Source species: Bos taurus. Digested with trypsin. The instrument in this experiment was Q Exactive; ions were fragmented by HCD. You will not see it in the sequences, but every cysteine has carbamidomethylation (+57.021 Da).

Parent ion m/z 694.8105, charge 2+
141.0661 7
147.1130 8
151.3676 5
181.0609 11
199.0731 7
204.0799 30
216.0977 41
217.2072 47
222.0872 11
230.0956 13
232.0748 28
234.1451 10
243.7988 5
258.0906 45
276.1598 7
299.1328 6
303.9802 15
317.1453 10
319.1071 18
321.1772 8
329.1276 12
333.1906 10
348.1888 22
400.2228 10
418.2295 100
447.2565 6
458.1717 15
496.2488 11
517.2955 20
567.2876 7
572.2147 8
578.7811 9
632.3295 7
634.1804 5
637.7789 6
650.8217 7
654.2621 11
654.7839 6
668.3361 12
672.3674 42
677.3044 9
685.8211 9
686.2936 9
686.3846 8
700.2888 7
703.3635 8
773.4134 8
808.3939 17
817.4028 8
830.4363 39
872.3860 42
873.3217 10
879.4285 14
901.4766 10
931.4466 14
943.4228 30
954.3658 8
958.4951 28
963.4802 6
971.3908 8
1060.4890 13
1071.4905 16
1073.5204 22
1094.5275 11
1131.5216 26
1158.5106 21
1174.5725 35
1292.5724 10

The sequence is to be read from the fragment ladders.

The neutral mass is 1387.606 Da for the 2+ precursor at m/z 694.8105.

The y series is read from the C-terminus and starts from water plus a proton (19.018):
y1 147.1130: +128.0952 = K
y2 234.1451: +87.0321 = S
y3 321.1772: +87.0321 = S
y4 418.2295: +97.0523 = P
y5 517.2955: +99.0660 = V
y6 632.3295: +115.0340 = D
y7 703.3635: +71.0340 = A
y8 817.4028: +114.0393 = N
y9 931.4466: +114.0438 = N
y10 1060.4890: +129.0424 = E
y11 1131.5216: +71.0326 = A
Delta (MH+ - last y): 257.09 = a gap that could be C(+57.02) + P, or E + Q

b ions, from the N-terminus, starting at a proton (1.007):
b2 258.0906: +257.0833 = a gap that could be C(+57.02) + P, or E + Q
b3 329.1276: +71.0370 = A
b4 458.1717: +129.0441 = E
b5 572.2147: +114.0430 = N
b(n) 971.3908: +399.1761 = a gap, not read here

The steps fix {257.0833}AENNADVPSSK, where a mass stands for residues that they leave open.

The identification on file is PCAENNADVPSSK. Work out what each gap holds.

- PC(+57.02): calculated 257.083, observed 257.0833
The peptide's calculated mass is 1387.604 Da.

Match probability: 0.99
Assigned peaks: 418.2295 is y4+, 258.0906 is b2+, 1131.5216 is y11+, 517.2955 is y5+, 458.1717 is b4+, 931.4466 is y9+, 1060.4890 is y10+, 230.0956 is a2+, 329.1276 is b3+, 234.1451 is y2+, 400.2228 is y4-H2O+, 686.2936 is prec-NH3++, 817.4028 is y8+, 954.3658 is b9-NH3+, 703.3635 is y7+, 572.2147 is b5+, 147.1130 is y1+, 971.3908 is b9+, 321.1772 is y3+, 632.3295 is y6+